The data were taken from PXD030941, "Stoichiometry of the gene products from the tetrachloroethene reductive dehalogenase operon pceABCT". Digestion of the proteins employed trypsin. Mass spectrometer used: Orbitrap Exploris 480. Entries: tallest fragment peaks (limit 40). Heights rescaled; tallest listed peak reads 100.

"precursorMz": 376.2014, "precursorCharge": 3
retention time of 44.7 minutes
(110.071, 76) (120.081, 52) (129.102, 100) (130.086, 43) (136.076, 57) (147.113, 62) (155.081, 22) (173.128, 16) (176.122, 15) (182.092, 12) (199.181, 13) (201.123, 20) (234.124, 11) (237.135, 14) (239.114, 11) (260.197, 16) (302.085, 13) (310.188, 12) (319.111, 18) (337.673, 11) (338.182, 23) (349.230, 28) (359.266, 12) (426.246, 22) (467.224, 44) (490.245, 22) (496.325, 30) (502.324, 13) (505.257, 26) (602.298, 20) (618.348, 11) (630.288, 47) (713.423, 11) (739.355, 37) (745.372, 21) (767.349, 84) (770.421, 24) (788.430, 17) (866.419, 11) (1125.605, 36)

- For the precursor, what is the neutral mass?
  Multiplying (m/z − 1.00728) by 3 gives a neutral mass of 1125.582 Da.

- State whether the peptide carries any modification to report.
  Yes, as follows: cyclisation to pyroglutamate on the N-terminus.

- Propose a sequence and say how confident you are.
  - (pyro)-QAGVEYHVLK	99%

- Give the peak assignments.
  110.07 is immonium H, 129.10 is y1-H2O, 130.09 is y1-NH3, 136.08 is immonium Y, 147.11 is y1, 155.08 is a2, 260.20 is y2, 359.27 is y3, 496.33 is y4, 770.42 is y6-H2O, 788.43 is y6

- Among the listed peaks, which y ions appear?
  y1, y2, y3, y4 and y6.

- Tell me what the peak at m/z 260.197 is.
  At m/z 260.197: y2, corresponding to the last 2 residues (LK), charge 1+.

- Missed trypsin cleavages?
  No missed sites.

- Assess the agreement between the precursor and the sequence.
  Compared with the calculated m/z (376.2012), the error amounts to +0.5 ppm.